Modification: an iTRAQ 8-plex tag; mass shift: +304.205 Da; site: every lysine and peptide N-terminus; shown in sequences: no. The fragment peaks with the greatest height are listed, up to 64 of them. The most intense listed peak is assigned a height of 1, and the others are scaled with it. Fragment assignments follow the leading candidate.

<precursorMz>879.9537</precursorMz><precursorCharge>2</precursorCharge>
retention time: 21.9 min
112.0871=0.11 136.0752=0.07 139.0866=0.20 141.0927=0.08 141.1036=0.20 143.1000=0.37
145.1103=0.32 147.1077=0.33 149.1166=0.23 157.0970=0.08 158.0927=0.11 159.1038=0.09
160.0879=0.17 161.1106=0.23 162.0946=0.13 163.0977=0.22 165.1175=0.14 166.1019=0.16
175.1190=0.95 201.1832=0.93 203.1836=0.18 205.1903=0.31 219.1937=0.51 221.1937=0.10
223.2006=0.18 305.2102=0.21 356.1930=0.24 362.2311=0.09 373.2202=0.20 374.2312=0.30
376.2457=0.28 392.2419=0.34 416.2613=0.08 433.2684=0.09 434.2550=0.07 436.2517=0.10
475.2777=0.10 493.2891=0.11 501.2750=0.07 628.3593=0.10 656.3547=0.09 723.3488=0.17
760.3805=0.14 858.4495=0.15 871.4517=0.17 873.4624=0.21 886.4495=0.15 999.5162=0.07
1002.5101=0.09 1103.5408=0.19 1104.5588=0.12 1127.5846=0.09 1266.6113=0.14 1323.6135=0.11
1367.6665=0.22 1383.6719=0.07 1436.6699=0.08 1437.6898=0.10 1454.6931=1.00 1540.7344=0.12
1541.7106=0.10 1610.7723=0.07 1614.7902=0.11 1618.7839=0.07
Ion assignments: 175.1190 y(1) +R | 373.2202 y(3) +PT | 501.2750 y(4) +Q | 760.3805 y(7) +GAM | 873.4624 y(8) +L | 1002.5101 y(9) +E | 1103.5408 y(10) +T | 1266.6113 y(11) +Y | 1367.6665 y(12) +T | 392.2419 b(1) +S | 493.2891 b(2) +T | 656.3547 b(3) +Y | 886.4495 b(5) +TE | 999.5162 b(6) +L | 1127.5846 b(8) +GA | 158.0927 y(1)-NH3 | 356.1930 y(3)-NH3 | 475.2777 b(2)-H2O | 628.3593 a(3) | 858.4495 a(5) | 871.4517 prec-NH3++ | 112.0871 Imm-R-NH3 | 136.0752 Imm-Y | 305.2102 whole tag
Peptide matches: {"STYTELGAMQPTR": 0.99}
Chemical formula: C68[13C]7H123N20[15N]O25S
Monoisotopic mass: 1757.8925 Da
Error: +0.2 ppm
Cleavages seen: 10 of 12
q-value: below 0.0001
Source protein: BTB (POZ) domain containing 17b (A0A3Q1EJJ4)
Position in protein: 379-391
Organism: Acanthochromis polyacanthus
Precursor neutral mass: 1757.893 Da
Stretches of unproven order: G7-A8, P11-T12

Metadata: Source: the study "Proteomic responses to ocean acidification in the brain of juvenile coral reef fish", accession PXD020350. Sampled organism(s): Acanthochromis polyacanthus. Recorded for this sample: material: whole brain; time: juvenile, 5 weeks old; extract: protein, tryptic peptides, SCX fractionated; mixed channels: control and elevated CO2 (short-term, long-term, inter-generational) for sensitive and tolerant parental phenotypes. Digestion: trypsin. Instrument = Q Exactive HF.